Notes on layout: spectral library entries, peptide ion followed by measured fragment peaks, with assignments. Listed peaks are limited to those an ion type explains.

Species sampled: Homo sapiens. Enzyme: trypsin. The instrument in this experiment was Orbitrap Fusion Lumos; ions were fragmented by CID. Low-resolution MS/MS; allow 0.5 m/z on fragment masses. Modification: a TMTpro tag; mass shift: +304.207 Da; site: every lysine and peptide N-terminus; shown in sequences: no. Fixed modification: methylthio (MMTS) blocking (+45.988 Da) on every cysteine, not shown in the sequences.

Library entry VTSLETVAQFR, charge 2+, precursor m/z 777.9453
[
305.16 Th, 24 [y2-NH3]
404.27 Th, 49 [b1]
505.39 Th, 14 [b2]
521.27 Th, 13 [y4]
705.36 Th, 26 [b4]
721.48 Th, 34 [y6]
769.00 Th, 73 [p-H2O++]
834.50 Th, 38 [b5]
850.38 Th, 13 [y7]
935.52 Th, 12 [b6]
1016.64 Th, 21 [b7-H2O]
1034.65 Th, 21 [b7]
1050.67 Th, 28 [y9]
1105.63 Th, 19 [b8]
1151.61 Th, 100 [y10]
1152.67 Th, 19 [y10 13C]
1380.74 Th, 13 [b10]
]
Est. probability: 99%

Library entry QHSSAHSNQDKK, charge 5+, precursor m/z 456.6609
[
285.83 Th, 35 [b2++]
329.34 Th, 38 [b3++]
433.17 Th, 54 [b1]
442.32 Th, 93 [y2++]
451.18 Th, 100 [y1]
453.04 Th, 73 [p-H2O^5]
476.66 Th, 30 [b6++]
563.94 Th, 77 [y4++]
]
Est. probability: 95%

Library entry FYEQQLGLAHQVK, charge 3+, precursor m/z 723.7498
[
408.31 Th, 43 [y4++]
444.05 Th, 40 [y5++]
451.31 Th, 63 [y1]
550.38 Th, 100 [y2]
551.27 Th, 28 [y2 13C]
576.78 Th, 31 [b7-H2O++ or y8-NH3++]
585.73 Th, 44 [b7++ or y8++]
678.43 Th, 67 [y3]
717.86 Th, 52 [p-H2O+++]
746.37 Th, 29 [b10++]
810.51 Th, 90 [b11++]
815.47 Th, 62 [y4]
886.47 Th, 50 [y5]
887.43 Th, 30 [y5 13C]
1354.74 Th, 33 [b9]
]
Est. probability: 99%

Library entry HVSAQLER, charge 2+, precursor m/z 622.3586
[
414.27 Th, 69 [a1]
417.36 Th, 21 [y3]
442.31 Th, 92 [b1]
470.90 Th, 19 [b6++]
535.36 Th, 37 [b7++]
541.35 Th, 53 [b2]
613.33 Th, 89 [p-H2O++]
616.30 Th, 29 [y5]
699.48 Th, 21 [b4]
703.36 Th, 55 [y6]
802.44 Th, 100 [y7]
803.44 Th, 16 [y7 13C]
827.48 Th, 30 [b5]
1069.57 Th, 95 [b7]
1070.50 Th, 33 [b7 13C]
]
Est. probability: 99%